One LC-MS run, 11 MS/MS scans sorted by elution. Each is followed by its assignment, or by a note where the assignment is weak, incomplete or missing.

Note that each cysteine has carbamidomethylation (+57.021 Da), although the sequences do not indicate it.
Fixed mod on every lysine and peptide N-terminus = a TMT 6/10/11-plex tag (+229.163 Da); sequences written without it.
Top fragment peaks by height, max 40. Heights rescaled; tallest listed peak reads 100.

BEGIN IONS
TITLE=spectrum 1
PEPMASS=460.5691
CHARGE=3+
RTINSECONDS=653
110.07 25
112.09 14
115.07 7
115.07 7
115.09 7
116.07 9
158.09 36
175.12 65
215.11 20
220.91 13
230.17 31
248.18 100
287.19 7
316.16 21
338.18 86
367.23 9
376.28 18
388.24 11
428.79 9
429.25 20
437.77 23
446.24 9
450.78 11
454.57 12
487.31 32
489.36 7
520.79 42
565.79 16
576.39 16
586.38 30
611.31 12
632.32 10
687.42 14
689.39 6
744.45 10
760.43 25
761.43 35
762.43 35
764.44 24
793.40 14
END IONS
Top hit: AMAEHTYTAR - good
Marked peaks:
110.07 imm(H)
112.09 imm(R-NH3)
115.07 y2-NH3²⁺
158.09 y1-NH3
175.12 y1
230.17 cleaved tag
454.57 prec-H2O³⁺
611.31 y5
632.32 b4
Probable second peptide in the scan: GTVVTGR, 2+, precursor 459.78. Ions: b2 388.24, b3 487.31, b4 586.38, b5 687.42, b6 744.45

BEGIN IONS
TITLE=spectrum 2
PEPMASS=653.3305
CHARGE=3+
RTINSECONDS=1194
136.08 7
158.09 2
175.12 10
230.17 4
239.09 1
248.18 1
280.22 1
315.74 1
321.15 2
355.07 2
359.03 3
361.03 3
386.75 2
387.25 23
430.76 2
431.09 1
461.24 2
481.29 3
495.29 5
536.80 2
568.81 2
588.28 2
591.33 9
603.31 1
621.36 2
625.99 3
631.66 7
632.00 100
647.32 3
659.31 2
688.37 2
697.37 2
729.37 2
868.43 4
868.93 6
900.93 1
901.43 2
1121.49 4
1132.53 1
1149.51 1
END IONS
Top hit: KADSEM[+15.9949]YASYYR - firm
Marked peaks:
136.08 imm(Y)
158.09 y1-NH3
175.12 y1
230.17 cleaved tag
321.15 y2-NH3
387.25 b3²⁺
430.76 b4²⁺
495.29 b5²⁺
568.81 b6²⁺
588.28 y4
632.00 prec-CH4SO³⁺
647.32 prec-H2O³⁺
659.31 y5
729.37 b9²⁺
1121.49 y9-CH4SO

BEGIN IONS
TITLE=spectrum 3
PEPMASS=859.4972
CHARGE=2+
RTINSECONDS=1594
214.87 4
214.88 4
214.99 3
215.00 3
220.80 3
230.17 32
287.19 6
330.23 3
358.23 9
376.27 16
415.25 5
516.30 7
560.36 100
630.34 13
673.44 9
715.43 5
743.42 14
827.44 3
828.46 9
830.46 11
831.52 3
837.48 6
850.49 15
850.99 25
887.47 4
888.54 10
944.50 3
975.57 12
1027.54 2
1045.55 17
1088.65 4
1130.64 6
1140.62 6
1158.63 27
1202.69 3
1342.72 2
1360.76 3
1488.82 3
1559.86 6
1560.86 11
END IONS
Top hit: GAGTNLSGGTIPSK - firm
Marked peaks:
230.17 cleaved tag
287.19 b1
330.23 a2
358.23 b2
376.27 y1
415.25 b3
516.30 b4
560.36 y3
630.34 b5
673.44 y4
715.43 a6
743.42 b6
830.46 b7
831.52 y6
850.49 prec-H2O²⁺
850.99 prec-NH3²⁺
887.47 b8
888.54 y7
944.50 b9
975.57 y8
1027.54 b10-H2O
1045.55 b10
1088.65 y9
1130.64 a11
1140.62 b11-H2O
1158.63 b11
1202.69 y10
1342.72 b13
1360.76 y12

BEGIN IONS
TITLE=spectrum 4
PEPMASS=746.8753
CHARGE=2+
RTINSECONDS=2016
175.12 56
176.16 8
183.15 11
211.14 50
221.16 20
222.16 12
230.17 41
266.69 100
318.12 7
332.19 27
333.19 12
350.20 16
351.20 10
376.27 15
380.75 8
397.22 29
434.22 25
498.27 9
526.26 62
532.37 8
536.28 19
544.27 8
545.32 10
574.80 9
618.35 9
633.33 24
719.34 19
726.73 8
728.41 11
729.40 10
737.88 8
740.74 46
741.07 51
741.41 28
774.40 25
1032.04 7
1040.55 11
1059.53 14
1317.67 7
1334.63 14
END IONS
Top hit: GQMIDIGDVCR - good
Marked peaks:
175.12 y1
230.17 cleaved tag
318.12 y2-NH3
434.22 y3
774.40 b5
1059.53 b8

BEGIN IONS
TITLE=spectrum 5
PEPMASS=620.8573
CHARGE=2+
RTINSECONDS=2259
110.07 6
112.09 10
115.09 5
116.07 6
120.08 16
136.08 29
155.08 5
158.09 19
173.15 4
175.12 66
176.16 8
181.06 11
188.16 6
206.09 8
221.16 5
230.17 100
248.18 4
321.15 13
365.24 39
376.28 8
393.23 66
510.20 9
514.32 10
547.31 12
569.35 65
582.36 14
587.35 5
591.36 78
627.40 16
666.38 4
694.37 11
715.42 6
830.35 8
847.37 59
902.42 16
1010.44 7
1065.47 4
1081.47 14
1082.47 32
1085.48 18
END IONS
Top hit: unidentified

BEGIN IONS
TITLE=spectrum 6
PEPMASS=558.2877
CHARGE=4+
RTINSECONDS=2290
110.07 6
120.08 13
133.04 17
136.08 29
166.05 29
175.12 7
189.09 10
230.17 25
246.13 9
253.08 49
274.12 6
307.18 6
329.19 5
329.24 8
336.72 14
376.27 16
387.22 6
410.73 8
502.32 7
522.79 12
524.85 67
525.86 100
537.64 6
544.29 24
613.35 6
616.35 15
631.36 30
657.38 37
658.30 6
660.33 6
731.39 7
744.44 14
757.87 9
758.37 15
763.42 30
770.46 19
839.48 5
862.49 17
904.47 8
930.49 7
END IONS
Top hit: LMEQYEYPTFEGHK - tentative
Marked peaks:
110.07 imm(H)
120.08 imm(F)
136.08 imm(Y)
230.17 cleaved tag
376.27 y1
522.79 y7²⁺
660.33 y9-NH3²⁺
731.39 b4
930.49 y6-NH3

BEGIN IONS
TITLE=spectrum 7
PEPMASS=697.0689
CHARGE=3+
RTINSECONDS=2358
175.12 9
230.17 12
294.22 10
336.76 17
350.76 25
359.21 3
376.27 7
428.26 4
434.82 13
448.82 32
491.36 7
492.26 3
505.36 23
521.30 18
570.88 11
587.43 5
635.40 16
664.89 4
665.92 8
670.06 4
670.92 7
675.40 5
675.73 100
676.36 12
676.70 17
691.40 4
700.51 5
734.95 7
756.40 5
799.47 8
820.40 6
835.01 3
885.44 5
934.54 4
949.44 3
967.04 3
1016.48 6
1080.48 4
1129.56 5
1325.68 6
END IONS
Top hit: KIPVIMEAQEVM[+15.9949]AR - firm
Marked peaks:
175.12 y1
230.17 cleaved tag
294.22 b1²⁺
350.76 b2²⁺
428.26 y4-CH4SO
448.82 b4²⁺
492.26 y4
505.36 b5²⁺
570.88 b6²⁺
587.43 b1
635.40 b7²⁺
670.92 b8²⁺
675.73 prec-CH4SO³⁺
691.40 prec-NH3³⁺
700.51 b2
734.95 b9²⁺
756.40 y7-CH4SO
799.47 b10²⁺
820.40 y7
885.44 y8-CH4SO
949.44 y8
1016.48 y9-CH4SO
1080.48 y9
1129.56 y10-CH4SO
1325.68 y12-CH4SO

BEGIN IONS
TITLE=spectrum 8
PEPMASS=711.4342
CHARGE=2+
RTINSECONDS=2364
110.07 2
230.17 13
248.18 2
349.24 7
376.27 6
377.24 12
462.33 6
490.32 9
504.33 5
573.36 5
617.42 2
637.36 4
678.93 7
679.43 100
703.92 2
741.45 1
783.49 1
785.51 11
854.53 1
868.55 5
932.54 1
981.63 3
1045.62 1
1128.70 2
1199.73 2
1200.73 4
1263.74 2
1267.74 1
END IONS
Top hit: FIM[+15.9949]PAIQK - firm
Marked peaks:
230.17 cleaved tag
349.24 a1
376.27 y1
377.24 b1
462.33 a2
490.32 b2
504.33 y2
573.36 b3-CH4SO
617.42 y3
637.36 b3
679.43 prec-CH4SO²⁺
741.45 b5-CH4SO
785.51 y5
854.53 b6-CH4SO
868.55 y6-CH4SO
932.54 y6
981.63 y7-CH4SO
1045.62 y7

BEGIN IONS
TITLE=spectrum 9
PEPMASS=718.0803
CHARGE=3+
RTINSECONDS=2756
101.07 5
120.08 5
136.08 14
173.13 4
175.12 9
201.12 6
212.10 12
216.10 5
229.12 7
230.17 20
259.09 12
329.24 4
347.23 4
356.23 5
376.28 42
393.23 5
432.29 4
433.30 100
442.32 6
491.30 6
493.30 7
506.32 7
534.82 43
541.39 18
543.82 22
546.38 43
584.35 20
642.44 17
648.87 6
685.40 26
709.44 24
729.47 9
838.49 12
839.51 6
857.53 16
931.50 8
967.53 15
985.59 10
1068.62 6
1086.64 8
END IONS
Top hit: VIVTSQQTVEEYIGK - firm
Marked peaks:
101.07 imm(Q)
136.08 imm(Y)
173.13 int(VT-CO)
201.12 int(VT)
216.10 int(SQ)
229.12 int(VE)
230.17 cleaved tag
259.09 int(EE)
329.24 b1
376.28 y1
433.30 y2
442.32 b2
541.39 b3
546.38 y3
642.44 b4
709.44 y4
729.47 b5
838.49 y5
857.53 b6
967.53 y6
985.59 b7
1068.62 b8-H2O
1086.64 b8

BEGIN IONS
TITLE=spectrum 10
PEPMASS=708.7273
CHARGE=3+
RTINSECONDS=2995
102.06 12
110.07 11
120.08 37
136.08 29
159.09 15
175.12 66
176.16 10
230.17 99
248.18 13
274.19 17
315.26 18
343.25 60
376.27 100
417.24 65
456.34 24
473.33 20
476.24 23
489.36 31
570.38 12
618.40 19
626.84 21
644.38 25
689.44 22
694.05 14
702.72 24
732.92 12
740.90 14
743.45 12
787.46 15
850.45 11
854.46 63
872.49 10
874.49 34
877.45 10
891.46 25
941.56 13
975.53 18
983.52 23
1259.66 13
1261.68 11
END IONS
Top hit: not identified

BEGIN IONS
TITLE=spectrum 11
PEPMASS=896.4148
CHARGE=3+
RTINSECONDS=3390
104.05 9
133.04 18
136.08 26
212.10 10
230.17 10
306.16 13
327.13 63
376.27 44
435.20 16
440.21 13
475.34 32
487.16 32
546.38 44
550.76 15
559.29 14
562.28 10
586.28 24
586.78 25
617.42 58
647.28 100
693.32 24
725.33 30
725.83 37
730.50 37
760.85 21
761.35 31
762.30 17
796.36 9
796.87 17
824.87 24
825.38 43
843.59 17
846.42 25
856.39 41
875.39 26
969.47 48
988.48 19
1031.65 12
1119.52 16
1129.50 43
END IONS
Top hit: TACMYICPNDLMILDPDEMR - firm
Marked peaks:
104.05 imm(M)
133.04 imm(C(cam))
136.08 imm(Y)
230.17 cleaved tag
306.16 y2
327.13 int(PND)
435.20 y3
440.21 int(PNDL)
487.16 int(CPND)
562.28 b3
647.28 y5
693.32 b4
762.30 y6
856.39 b5
875.39 y7
969.47 b6
988.48 y8
1119.52 y9
1129.50 b7
Probable second peptide in the scan: DVDWM[+15.9949]SANAYDAAGMLLAAVK, 3+, precursor 896.13. Ions: y1 376.27, y2 475.34, y3 546.38, b3 559.29, y4 617.42, y5 730.50, y6 843.59, y8 1031.65

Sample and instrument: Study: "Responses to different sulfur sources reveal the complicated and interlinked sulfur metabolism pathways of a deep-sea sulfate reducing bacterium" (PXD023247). The sample originates from Oceanidesulfovibrio marinus. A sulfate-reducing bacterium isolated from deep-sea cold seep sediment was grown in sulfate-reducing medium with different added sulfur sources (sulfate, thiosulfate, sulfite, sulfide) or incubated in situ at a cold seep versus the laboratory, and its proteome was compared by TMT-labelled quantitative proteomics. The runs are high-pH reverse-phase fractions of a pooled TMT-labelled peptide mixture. The peptides result from digestion with trypsin. The spectra come from Q Exactive Plus, and fragmentation was by HCD.